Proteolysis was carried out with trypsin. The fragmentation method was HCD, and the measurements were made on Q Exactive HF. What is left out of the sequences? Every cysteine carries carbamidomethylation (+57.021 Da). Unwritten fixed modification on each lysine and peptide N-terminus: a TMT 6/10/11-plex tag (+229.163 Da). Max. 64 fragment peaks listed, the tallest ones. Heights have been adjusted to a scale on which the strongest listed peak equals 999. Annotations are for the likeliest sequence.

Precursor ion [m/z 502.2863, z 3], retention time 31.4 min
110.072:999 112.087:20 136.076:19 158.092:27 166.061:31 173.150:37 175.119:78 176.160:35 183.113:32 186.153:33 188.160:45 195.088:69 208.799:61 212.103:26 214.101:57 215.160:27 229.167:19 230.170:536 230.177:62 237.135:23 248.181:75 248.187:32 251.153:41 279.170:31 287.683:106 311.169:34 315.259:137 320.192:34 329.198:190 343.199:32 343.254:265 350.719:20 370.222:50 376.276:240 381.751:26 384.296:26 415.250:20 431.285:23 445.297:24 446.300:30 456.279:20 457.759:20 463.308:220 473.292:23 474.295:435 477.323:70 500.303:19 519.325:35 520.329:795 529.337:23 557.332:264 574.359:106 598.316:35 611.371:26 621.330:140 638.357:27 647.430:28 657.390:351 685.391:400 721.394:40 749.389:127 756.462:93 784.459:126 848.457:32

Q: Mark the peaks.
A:
376.276  y1
463.308  y2
520.329  y3
657.390  y4
329.198  y4²⁺
756.462  y5
343.254  b1
474.295  b2
621.330  b3
749.389  b4
848.457  b5
445.297  y2-H2O
320.192  y4-H2O²⁺
370.222  y5-NH3²⁺
557.332  b3-CH4SO
685.391  b4-CH4SO
784.459  b5-CH4SO
315.259  a1
446.300  a2
721.394  a4
195.088  int(HG)
237.135  int(VH)
110.072  imm(H)
230.170  tag ion

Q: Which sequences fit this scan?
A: IMM[Oxidation]QVHGSK (0.99)

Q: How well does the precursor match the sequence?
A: The m/z should be 502.2842 in theory, so the error is +4.2 ppm.

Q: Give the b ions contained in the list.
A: b1, b2, b3, b4 and b5.

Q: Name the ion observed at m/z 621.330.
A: The ion b3 gives the peak at m/z 621.330; it corresponds to the first 3 residues (IMM), charge 1+.

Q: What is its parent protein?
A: Mitochondrial adenyl nucleotide antiporter SLC25A24 (SLC25A24, Q6NUK1), residues 220 to 228.